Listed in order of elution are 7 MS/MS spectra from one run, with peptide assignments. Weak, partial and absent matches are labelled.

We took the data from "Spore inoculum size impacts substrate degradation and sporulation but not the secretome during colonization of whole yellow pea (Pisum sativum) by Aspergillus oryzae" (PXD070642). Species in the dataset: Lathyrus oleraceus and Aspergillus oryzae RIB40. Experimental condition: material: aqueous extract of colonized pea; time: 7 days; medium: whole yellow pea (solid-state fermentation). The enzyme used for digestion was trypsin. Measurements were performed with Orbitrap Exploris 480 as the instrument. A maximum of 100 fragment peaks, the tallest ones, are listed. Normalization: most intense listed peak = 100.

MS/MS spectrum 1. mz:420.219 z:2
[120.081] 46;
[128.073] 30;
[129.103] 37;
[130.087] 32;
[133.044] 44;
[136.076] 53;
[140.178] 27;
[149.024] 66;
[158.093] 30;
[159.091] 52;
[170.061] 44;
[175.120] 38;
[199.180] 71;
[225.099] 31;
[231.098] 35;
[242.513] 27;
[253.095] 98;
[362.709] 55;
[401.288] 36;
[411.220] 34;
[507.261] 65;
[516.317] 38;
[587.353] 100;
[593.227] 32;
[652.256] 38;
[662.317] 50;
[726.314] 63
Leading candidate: DHADLIR - firm, 99%
Modifications: none
Monoisotopic mass: 838.4297 Da
Bond coverage: 5 of 6
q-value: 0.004
Taxon: Aspergillus oryzae
Matched peaks: y1 (175.120) | y3 (401.288) | y4 (516.317) | y5 (587.353) | y6^2+ (362.709) | b2 (253.095) | y1-17 (158.093) | a2 (225.099) | prec-18^2+ (411.220)

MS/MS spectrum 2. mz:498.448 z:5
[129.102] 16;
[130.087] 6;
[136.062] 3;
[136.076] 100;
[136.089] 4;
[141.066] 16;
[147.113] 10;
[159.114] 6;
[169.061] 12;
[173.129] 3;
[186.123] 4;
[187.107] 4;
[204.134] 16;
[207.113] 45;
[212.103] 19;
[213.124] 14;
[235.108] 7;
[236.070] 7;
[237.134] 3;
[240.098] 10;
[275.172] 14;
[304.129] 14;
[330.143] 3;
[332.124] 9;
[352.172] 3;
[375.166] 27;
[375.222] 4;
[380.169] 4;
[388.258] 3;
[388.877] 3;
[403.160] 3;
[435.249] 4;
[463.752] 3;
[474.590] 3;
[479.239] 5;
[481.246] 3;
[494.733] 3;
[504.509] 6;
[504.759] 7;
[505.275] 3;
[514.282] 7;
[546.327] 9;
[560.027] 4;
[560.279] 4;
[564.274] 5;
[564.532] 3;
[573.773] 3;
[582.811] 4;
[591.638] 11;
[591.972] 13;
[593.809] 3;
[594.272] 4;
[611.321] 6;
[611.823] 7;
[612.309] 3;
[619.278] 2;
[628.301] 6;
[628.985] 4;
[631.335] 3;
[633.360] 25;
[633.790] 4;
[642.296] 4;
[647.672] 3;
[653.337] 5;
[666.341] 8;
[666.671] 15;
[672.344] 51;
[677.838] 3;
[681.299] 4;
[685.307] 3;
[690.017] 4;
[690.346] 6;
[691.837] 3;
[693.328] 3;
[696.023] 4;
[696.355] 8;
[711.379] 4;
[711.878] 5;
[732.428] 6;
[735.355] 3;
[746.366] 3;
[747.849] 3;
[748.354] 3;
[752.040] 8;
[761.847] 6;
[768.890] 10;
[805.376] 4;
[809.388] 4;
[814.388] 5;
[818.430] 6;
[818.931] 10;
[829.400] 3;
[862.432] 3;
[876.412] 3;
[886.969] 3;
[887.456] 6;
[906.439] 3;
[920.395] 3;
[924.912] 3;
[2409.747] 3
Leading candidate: AYN(-17.03)AAGGQHVDSIGHGTHVSGTIAGK - tentative, 40% or another sequence or form - tentative, 60%
Matched peaks: y1 (147.113) | y2 (204.134) | y3 (275.172) | y4 (388.258) | y6 (546.327) | y7 (633.360) | y8 (732.428) | y9^2+ (435.249) | y11^2+ (514.282) | y12^2+ (582.811) | y12^3+ (388.877) | y13^2+ (611.321) | y15^2+ (711.379) | y15^3+ (474.590) | y16^2+ (768.890) | y17^2+ (818.430) | y18^2+ (886.969) | y18^3+ (591.638) | y20^3+ (653.337) | y21^3+ (672.344) | y22^3+ (696.023) | y24^3+ (752.040) | b2 (235.108) | b3 (332.124) | b4 (403.160) | y1-18 (129.102) | y1-17 (130.087) | y2-18 (186.123) | y2-17 (187.107) | y11-18^2+ (505.275) | a2 (207.113) | a3 (304.129) | a4 (375.166) | int N(-17.03)A-28 (141.066) | int N(-17.03)A (169.061) | int HV (237.134) | int N(-17.03)AA (240.098) | int GGQH (380.169) | immonium Y (136.076) | y18^3+ M+1 (591.972) | y13^2+ M+1 (611.823) | y22^3+ M+1 (696.355) | y15^2+ M+1 (711.878) | y17^2+ M+1 (818.931)

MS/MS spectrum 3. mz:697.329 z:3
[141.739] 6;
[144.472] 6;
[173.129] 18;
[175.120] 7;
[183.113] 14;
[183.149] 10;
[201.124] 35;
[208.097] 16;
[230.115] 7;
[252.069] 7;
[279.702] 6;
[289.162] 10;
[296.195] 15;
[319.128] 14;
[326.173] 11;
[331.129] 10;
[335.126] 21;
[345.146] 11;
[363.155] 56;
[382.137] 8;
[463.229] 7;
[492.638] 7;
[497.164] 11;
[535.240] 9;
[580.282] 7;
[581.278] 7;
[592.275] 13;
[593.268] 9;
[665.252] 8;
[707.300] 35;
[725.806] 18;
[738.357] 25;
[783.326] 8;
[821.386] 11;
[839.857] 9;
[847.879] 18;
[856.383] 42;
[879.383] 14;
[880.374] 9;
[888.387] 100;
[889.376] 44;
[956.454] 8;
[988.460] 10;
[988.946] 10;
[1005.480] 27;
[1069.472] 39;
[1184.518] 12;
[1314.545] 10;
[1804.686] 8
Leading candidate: ISIPIDHEDPSM(+15.99)GTYQNR with an M+1 precursor - firm, 98%
Modifications: oxidation on M12
Monoisotopic mass: 2087.9582 Da
Bond coverage: 12 of 17
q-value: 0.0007
Taxon: Aspergillus oryzae
Matched peaks: y1 (175.120) | y2 (289.162) | y4 (580.282) | y6 (738.357) | y9 (1069.472) | y9^2+ (535.240) | y10 (1184.518) | y12^2+ (725.806) | y13^2+ (783.326) | y14^2+ (839.857) | y15^2+ (888.387) | y17^2+ (988.460) | b2 (201.124) | y7-64 (821.386) | y9-64 (1005.480) | y15-64^2+ (856.383) | y15-18^2+ (879.383) | y17-64^2+ (956.454) | b2-18 (183.113) | b3-18 (296.195) | a2 (173.129) | int PID (326.173) | int DHE (382.137) | int PIDH (463.229) | int DHED (497.164) | int PIDHE (592.275) | int PIDHED (707.300)

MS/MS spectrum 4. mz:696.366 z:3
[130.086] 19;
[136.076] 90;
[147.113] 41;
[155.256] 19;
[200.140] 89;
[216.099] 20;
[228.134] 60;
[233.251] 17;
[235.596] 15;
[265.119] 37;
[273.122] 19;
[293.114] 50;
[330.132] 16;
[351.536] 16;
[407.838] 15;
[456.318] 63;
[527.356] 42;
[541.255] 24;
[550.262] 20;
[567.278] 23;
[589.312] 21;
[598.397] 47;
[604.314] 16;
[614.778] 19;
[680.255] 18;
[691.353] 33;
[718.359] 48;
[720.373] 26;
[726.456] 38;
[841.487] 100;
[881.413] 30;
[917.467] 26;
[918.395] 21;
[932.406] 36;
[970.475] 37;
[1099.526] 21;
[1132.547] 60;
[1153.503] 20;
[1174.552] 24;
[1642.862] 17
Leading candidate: NLAPHASPETNIDQAAPVLK with an M+1 precursor - good, 90% or NLAPHASPETN(+0.98)IDQAAPVLK - speculative, 5%
The extra dalton could be deamidation or an isotope peak.
Modifications: none
Monoisotopic mass: 2085.0855 Da
Bond coverage: 10 of 19
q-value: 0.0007
Taxon: Aspergillus oryzae
Matched peaks for the first candidate: y1 (147.113) | y4 (456.318) | y5 (527.356) | y6 (598.397) | y7 (726.456) | y8 (841.487) | b2 (228.134) | b6 (604.314) | b7 (691.353) | b11 (1132.547) | y1-17 (130.086) | a2 (200.140) | int TN (216.099)

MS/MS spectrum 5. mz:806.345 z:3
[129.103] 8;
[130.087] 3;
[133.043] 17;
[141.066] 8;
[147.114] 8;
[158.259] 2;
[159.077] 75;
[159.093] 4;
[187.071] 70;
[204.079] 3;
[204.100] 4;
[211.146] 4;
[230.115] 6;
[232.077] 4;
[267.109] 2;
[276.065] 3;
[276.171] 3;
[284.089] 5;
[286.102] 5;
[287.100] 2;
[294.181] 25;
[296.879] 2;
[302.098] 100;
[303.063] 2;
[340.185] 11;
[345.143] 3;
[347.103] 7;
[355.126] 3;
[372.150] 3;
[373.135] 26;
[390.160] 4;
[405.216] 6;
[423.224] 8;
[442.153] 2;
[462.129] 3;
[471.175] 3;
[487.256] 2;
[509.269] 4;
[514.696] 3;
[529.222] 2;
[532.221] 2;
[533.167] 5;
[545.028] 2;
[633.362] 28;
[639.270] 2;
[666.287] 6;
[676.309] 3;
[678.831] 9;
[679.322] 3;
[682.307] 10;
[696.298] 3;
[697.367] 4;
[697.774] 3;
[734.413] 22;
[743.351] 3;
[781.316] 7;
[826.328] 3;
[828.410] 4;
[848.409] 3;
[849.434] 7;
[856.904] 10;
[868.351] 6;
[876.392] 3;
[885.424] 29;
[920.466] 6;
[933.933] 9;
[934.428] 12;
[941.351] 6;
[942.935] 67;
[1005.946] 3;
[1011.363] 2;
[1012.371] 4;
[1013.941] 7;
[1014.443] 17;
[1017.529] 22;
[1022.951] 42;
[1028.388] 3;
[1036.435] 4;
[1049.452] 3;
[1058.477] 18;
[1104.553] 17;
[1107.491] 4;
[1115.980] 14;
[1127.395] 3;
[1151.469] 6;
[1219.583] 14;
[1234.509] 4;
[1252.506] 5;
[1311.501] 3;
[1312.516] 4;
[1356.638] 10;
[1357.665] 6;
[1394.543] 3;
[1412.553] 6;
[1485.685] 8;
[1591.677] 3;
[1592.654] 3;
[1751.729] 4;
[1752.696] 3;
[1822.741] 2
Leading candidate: DADAC(+57.02)N(+0.98)GGGIEHDSPADTPLEFK - firm, 99%
Modifications: carbamidomethylation on C5 and deamidation on N6
Monoisotopic mass: 2416.0125 Da
Bond coverage: 20 of 22
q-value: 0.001
Taxon: Aspergillus oryzae
Matched peaks: y1 (147.114) | y2 (294.181) | y3 (423.224) | y5 (633.362) | y6 (734.413) | y7 (849.434) | y8 (920.466) | y9 (1017.529) | y9^2+ (509.269) | y10 (1104.553) | y11 (1219.583) | y12 (1356.638) | y12^2+ (678.831) | y13 (1485.685) | y13^2+ (743.351) | y15^2+ (828.410) | y16^2+ (856.904) | y17^2+ (885.424) | y18^2+ (942.935) | y19^2+ (1022.951) | y20^2+ (1058.477) | y21^2+ (1115.980) | b2 (187.071) | b3 (302.098) | b4 (373.135) | b5 (533.167) | b19^2+ (941.351) | y1-18 (129.103) | y1-17 (130.087) | y2-18 (276.171) | y3-18 (405.216) | y16-17^2+ (848.409) | y18-18^2+ (933.933) | y18-17^2+ (934.428) | y19-18^2+ (1013.941) | y19-17^2+ (1014.443) | y20-18^2+ (1049.452) | b3-18 (284.089) | b4-18 (355.126) | a2 (159.077) | a4 (345.143) | int AC(+57.02)-28 (204.079) | int PL (211.146) | int AC(+57.02) (232.077) | int EH (267.109) | int C(+57.02)N(+0.98) (276.065) | int N(+0.98)GGG (287.100) | int PLE (340.185) | int DAC(+57.02) (347.103) | int DAC(+57.02)N(+0.98) (462.129) | int PLEF (487.256) | immonium C(cam) (133.043)

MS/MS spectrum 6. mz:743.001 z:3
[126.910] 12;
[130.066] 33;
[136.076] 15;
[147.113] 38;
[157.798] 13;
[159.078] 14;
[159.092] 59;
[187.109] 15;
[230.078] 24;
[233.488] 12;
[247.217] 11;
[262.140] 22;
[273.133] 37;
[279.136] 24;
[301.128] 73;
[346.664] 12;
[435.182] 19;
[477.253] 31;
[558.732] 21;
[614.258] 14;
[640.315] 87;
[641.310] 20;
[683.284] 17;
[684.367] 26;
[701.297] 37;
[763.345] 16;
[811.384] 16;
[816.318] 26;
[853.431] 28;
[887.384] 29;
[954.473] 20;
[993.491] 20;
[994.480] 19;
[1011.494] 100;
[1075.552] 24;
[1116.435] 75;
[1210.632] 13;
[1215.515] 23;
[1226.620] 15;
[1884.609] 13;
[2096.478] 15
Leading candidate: HYPTDSWNDVGTNVYGC(+57.02)IK with an M+1 precursor - firm, 99%
Modifications: carbamidomethylation on C17
Monoisotopic mass: 2224.9848 Da
Bond coverage: 11 of 18
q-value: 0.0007
Taxon: Aspergillus oryzae
Matched peaks: y1 (147.113) | y4 (477.253) | y5 (640.315) | y7 (853.431) | y8 (954.473) | y9 (1011.494) | y13^2+ (763.345) | b2 (301.128) | b5 (614.258) | b6 (701.297) | b7 (887.384) | b9 (1116.435) | b9^2+ (558.732) | b10 (1215.515) | y9-18 (993.491) | y9-17 (994.480) | b6-18 (683.284) | b7-18^2+ (435.182) | a2 (273.133) | int GT (159.078) | int ND (230.078) | immonium Y (136.076) | immonium W (159.092)

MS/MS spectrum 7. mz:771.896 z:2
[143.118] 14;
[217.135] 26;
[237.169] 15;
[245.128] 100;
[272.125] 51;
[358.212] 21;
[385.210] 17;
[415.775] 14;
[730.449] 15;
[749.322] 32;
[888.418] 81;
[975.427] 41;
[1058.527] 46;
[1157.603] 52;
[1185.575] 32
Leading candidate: DVGIVGLPVTWDRD with an M+1 precursor - good, 90%
Modifications: none
Monoisotopic mass: 1540.7886 Da
Bond coverage: 4 of 13
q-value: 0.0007
Taxon: Aspergillus oryzae
Matched peaks: y7 (888.418) | y9 (1058.527) | y10 (1157.603) | b3 (272.125) | b4 (385.210)